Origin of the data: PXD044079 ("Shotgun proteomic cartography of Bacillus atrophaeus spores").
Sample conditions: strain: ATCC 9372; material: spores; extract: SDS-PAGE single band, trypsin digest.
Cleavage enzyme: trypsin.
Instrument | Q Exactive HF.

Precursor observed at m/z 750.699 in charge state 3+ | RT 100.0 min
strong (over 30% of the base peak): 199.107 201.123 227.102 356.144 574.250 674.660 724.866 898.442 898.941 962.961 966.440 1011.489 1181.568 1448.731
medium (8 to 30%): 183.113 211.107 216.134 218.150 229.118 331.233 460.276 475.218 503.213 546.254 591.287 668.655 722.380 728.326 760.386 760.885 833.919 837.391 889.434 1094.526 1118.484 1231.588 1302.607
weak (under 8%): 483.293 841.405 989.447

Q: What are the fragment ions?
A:
mz,ion
218.15,y2
331.23,y3
460.28,y4
837.39,y7
966.44,y8
1094.53,y9
1181.57,y10
591.29,y10^2+
1448.73,y13
724.87,y13^2+
760.39,y14^2+
833.92,y15^2+
898.44,y16^2+
962.96,y17^2+
1011.49,y18^2+
674.66,y18^3+
229.12,b2
889.43,y16-H2O^2+
211.11,b2-H2O
201.12,a2
199.11,internal-PE-CO
216.13,internal-SK
227.10,internal-PE
356.14,internal-PEE
483.29,internal-PGISK
503.21,internal-PEEF
574.25,internal-PEEFA
760.89,y14^2+ M+1
898.94,y16^2+ M+1

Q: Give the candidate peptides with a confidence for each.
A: EVPEEFAPGISKEDFDEIAK - 99%